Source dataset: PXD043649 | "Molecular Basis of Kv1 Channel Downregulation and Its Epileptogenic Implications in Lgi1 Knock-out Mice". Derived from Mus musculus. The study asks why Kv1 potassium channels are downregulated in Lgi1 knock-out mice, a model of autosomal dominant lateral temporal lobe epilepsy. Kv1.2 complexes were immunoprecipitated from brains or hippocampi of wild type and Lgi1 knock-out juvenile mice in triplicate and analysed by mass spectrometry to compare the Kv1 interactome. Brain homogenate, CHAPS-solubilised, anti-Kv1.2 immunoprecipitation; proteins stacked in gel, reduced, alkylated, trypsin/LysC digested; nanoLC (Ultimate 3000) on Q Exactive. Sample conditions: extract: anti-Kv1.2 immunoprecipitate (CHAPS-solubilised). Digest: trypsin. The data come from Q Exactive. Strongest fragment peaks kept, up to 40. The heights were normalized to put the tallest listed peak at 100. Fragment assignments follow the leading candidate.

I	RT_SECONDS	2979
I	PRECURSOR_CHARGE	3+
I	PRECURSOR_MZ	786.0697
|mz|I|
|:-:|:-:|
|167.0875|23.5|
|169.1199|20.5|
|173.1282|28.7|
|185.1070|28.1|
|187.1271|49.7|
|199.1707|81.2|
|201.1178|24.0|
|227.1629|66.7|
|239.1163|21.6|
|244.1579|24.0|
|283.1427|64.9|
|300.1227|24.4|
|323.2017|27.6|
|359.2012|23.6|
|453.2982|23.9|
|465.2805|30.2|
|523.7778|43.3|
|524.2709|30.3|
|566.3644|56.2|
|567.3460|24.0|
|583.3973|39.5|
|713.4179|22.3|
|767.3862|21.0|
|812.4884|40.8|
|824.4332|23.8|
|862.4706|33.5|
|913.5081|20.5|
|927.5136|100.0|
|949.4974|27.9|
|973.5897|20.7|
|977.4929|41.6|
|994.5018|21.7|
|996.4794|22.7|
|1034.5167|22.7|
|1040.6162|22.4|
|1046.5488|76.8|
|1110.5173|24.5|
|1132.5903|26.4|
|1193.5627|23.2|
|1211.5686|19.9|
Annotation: none made
ID: unidentified